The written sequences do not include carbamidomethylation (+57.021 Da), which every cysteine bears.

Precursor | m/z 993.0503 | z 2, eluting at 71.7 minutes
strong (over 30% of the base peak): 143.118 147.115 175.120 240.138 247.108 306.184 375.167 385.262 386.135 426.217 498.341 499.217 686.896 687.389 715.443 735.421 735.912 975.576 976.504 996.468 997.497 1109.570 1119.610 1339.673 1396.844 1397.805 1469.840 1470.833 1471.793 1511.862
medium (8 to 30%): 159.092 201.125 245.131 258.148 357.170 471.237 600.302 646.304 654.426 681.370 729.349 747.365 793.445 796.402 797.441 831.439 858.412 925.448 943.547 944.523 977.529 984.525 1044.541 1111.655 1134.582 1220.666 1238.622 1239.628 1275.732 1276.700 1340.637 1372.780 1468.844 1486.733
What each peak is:
175.120: y1
385.262: y3
498.341: y4
654.426: y6
1511.862: y15
247.108: b2
375.167: b3
797.441: y16-NH3 2+
984.525: parent-NH3 2+
Leading candidate: (fo)-AFQVDPTSGSVTLGVLPLR
Confidence: weak
Observed mass: 1984.086 Da

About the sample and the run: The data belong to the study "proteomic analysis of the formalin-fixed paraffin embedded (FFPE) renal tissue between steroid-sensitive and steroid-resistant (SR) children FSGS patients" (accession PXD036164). Sample species: Homo sapiens. Experimental condition: material: kidney biopsy, formalin-fixed paraffin-embedded; clinical group: focal segmental glomerulosclerosis (children). For digestion, trypsin was used. Instrument: Q Exactive HF; fragmentation: HCD.